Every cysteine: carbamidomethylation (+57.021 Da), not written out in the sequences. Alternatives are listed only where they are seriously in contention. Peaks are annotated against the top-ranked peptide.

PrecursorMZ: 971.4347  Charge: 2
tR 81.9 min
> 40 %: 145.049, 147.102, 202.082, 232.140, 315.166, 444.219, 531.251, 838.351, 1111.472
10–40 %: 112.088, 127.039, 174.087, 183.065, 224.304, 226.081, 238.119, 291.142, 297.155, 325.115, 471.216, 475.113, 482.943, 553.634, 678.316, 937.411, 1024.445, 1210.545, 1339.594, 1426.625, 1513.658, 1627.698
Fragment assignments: y2 +GR 232.140, y4 +PD 444.219, y5 +S 531.251, y6 +F 678.316, y7 +C 838.351, y8 +V 937.411, y9 +S 1024.445, y10 +S 1111.472, y11 +V 1210.545, y12 +E 1339.594, y13 +S 1426.625, y14 +S 1513.658, y15 +N 1627.698, b2 +NS 202.082, b3 +I 315.166, b3-H2O 297.155, a2 174.087, imm. R-NH3 112.088
Candidate: NSINSSEVSSVCFSPDGR, 0.99
Chemical formula: C78H124N24O32S; Theoretical neutral mass: 1940.8534 Da; Mass error: +0.7 ppm; Explained intensity: 74%; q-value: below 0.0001; Taxon: Chlamydomonas reinhardtii; Observed mass: 1940.855 Da; Order not shown by the fragments: N1-S2, P15-D16, G17-R18

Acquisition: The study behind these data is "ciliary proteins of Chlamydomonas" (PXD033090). In terms of species, the sample is from Chlamydomonas reinhardtii. Cilia isolated by pH shock deciliation and sucrose gradient; RIPA lysis, acetone precipitation, reduction/alkylation, trypsin digestion in SDC; nano-LC C18 (EASY-nLC1200) on Q Exactive HF-X, DDA top 20 HCD; label-free quantification. Recorded for this sample: strain: 21gr (CC-1690, mt+); genotype: wild type; material: cilia. Protease for the digest: trypsin. Peptides were fragmented with HCD.